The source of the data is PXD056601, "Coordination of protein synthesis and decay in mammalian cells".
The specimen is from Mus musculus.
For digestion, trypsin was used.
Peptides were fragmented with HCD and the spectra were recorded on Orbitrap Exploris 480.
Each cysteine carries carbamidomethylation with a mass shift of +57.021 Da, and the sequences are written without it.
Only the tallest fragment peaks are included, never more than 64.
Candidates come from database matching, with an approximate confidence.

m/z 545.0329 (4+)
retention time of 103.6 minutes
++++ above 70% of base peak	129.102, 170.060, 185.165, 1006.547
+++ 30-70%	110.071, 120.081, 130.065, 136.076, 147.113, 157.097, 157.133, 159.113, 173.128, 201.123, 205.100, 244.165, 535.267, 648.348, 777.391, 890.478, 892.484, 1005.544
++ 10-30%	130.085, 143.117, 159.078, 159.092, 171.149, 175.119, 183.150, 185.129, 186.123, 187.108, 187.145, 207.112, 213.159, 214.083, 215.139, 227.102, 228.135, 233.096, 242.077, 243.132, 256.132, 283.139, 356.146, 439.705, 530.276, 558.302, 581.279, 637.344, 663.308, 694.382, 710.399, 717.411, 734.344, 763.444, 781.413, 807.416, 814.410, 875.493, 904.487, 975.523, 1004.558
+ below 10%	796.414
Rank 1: TMSVSVDALTIHNHLWQPK [fairly confident, 90%]
Modified residues: none
Molecular formula: C97H153N27O28S
Theoretical neutral mass: 2176.1099 Da
Precursor error: -3.4 ppm
Matched intensity: 17%
Neutral mass: 2176.102 Da
Residues whose order the peaks leave open: T1-M2, S3-L9, T10-I11, H12-L15, W16-Q17
Identified fragments: 129.102 [y1-H2O]; 244.165 [y2]; 205.100 [a2]; 147.113 [y1]; 110.071 [imm(H)]; 130.085 [y1-NH3]; 233.096 [b2]; 530.276 [y8++]; 159.092 [imm(W)]; 637.344 [y10++]; 558.302 [y4]